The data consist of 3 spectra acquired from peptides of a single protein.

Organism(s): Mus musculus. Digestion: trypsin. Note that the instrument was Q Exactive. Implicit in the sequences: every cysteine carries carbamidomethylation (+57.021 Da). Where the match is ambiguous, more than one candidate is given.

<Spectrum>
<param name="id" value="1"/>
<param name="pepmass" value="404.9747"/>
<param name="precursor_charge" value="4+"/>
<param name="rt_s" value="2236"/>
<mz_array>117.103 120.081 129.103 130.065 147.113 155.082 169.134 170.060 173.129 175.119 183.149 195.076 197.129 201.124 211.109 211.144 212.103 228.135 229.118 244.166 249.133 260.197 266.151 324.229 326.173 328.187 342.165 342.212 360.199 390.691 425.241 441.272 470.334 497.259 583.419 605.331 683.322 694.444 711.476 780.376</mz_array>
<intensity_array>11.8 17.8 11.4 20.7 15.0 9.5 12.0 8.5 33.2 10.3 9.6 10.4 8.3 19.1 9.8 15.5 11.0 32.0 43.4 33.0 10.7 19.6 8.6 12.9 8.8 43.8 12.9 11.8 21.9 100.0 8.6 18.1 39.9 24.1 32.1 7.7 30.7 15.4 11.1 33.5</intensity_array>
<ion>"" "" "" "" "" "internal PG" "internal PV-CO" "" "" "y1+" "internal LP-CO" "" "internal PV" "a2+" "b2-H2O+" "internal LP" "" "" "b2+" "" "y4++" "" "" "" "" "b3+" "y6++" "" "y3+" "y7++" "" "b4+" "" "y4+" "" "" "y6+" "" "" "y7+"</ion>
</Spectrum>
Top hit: VEVLPVSLPGEHGQR
Confidence: very strong
Also possible: nothing close

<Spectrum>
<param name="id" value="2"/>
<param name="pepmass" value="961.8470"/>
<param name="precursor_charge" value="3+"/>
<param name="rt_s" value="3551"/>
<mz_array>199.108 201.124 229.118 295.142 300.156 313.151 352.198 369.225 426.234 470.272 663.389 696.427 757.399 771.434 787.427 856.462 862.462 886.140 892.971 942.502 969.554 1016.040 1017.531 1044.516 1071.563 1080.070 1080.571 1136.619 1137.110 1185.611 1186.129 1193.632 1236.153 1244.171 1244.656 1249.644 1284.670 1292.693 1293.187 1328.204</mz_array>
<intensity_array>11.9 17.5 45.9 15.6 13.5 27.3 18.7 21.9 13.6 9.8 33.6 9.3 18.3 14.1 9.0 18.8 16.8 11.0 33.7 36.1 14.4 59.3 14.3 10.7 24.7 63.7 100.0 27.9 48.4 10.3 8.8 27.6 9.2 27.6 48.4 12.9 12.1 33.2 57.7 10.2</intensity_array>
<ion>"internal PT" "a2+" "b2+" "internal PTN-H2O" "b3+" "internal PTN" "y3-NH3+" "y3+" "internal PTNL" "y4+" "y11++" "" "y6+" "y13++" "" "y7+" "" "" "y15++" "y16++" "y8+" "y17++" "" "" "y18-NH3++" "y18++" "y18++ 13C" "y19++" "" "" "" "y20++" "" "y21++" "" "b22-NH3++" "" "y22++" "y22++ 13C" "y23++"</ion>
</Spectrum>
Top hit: LDAPTNLQFVNETDRTVLVTWTPPR
Confidence: strong
Also possible: nothing close

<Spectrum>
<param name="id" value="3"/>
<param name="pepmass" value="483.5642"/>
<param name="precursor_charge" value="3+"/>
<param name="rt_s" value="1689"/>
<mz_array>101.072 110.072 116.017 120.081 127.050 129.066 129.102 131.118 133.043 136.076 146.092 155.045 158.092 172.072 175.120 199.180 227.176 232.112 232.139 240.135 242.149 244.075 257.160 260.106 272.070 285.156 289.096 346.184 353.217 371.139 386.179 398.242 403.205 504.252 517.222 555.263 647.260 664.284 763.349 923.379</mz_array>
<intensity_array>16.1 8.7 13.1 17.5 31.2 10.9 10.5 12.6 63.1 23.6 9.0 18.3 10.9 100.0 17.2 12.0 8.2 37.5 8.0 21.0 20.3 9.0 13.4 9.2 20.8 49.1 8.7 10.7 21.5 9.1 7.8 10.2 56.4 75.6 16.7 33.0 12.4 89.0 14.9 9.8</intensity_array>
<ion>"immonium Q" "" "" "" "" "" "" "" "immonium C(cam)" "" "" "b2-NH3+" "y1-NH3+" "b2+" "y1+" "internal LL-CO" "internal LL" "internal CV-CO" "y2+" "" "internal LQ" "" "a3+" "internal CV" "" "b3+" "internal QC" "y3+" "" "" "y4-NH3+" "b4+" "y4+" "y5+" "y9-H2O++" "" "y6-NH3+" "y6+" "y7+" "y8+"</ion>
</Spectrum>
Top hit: GNLLQCVCTGNGR
Confidence: very strong
Also possible: nothing close

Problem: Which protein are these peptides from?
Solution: Fibronectin (Fn1, P11276).